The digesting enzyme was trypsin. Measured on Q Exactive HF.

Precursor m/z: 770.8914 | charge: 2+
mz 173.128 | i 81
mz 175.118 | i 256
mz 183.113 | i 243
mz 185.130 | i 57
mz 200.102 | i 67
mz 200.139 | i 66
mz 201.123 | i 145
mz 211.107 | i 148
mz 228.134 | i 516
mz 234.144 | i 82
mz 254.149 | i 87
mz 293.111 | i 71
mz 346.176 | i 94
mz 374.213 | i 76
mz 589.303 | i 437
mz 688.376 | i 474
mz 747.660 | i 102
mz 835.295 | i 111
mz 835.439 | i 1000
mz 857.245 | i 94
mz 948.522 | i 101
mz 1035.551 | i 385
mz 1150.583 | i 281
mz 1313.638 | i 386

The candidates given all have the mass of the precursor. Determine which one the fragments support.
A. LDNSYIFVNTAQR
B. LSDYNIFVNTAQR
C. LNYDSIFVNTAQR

LNYDSIFVNTAQR, listed as C.

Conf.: 99%
Matched peaks: 173.13 SI-CO internal; 175.12 y1; 183.11 SI-H2O internal; 200.10 AQ internal; 200.14 a2; 201.12 SI internal; 211.11 b2-NH3; 228.13 b2; 374.21 y3; 589.30 y5; 688.38 y6; 835.44 y7; 948.52 y8; 1035.55 y9; 1150.58 y10; 1313.64 y11